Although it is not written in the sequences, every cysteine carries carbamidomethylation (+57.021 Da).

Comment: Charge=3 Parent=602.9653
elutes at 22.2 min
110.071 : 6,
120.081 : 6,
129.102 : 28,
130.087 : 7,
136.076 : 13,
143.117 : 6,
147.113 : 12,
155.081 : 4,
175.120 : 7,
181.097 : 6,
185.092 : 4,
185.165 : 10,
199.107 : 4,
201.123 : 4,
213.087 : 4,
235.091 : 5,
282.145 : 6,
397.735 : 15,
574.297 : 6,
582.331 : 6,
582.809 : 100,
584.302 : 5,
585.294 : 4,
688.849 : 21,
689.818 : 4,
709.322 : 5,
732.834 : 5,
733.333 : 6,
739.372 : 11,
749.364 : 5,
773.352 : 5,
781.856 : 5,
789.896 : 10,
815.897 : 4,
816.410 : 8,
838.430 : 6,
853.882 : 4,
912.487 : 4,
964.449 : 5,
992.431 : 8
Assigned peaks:
m/z 155.081: int PG
m/z 175.120: y1
m/z 181.097: int PT-H2O
m/z 185.092: int PD-CO
m/z 199.107: int PT
m/z 213.087: int PD
m/z 397.735: y7++
m/z 574.297: y11-NH3++
m/z 582.809: y11++
m/z 688.849: y13++
m/z 709.322: b14-NH3++
m/z 739.372: y14++
m/z 789.896: y15++
m/z 838.430: y16++
Candidate sequences: {"MPTTPDPGSEPPARTPR": "90%"}
PTMs: none | Monoisotopic mass: 1805.8730 Da | Cleavages seen: 7 of 16 | Precursor neutral mass: 1805.874 Da | Residues whose order the peaks leave open: P5-D6, P7-E10, P11-P16

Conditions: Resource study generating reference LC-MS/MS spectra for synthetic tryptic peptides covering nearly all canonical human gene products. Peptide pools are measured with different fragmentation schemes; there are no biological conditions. The data were collected using HCD fragmentation. The peptides are synthetic standards.